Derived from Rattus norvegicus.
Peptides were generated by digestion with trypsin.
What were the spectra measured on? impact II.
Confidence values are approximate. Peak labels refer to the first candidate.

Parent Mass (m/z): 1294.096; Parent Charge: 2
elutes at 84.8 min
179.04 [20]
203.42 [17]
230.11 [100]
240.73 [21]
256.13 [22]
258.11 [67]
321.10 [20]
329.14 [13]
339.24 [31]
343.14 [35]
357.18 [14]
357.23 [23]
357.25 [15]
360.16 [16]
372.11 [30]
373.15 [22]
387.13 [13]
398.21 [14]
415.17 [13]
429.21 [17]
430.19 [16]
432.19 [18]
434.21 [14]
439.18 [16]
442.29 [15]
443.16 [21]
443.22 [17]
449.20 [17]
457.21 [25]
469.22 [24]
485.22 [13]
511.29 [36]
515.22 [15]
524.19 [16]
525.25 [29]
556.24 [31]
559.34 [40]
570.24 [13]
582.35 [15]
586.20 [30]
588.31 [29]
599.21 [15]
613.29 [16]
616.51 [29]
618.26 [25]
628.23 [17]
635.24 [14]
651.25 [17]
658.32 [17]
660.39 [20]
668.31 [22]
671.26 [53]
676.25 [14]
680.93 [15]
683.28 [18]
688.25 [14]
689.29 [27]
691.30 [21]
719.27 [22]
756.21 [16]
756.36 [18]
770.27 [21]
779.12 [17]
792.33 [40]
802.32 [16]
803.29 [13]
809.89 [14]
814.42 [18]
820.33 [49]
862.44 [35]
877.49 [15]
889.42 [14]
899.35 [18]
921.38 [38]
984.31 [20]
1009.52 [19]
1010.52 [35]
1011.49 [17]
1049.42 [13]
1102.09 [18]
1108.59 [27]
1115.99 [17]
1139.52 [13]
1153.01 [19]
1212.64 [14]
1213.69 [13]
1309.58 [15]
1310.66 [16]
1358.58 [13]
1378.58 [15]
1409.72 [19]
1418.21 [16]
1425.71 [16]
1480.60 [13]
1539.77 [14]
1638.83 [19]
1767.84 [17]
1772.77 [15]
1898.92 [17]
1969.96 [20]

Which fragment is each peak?
mz,ion
357.25,y3 +PIK
559.34,y5 +TT
660.39,y6 +T
862.44,y8 +SD
1009.52,y9 +F
1108.59,y10 +V
1310.66,y12 +SD
1409.72,y13 +V
1767.84,y16 +TQE
1898.92,y17 +M
1969.96,y18 +A
230.11,b2 +TQ
618.26,b5 +MQE
689.29,b6 +A
820.33,b7 +M
921.38,b8 +T
1049.42,b9 +Q
343.14,b3-H2O
802.32,b7-H2O
803.29,b7-NH3
792.33,a7
357.18,int QEV
432.19,int AMTQ
449.20,int SDVF

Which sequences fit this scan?
#1 TQMQEAMTQEVSDVFSDTTTPIK: secure

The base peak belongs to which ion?
m/z 230.11: b2, the first 2 residues (TQ), charge 1+.

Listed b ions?
b2, b5, b6, b7, b8 and b9.

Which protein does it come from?
Vinculin (Vcl, P85972), residues 585 to 607.

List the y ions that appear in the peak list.
y3, y5, y6, y8, y9, y10, y12, y13, y16, y17 and y18.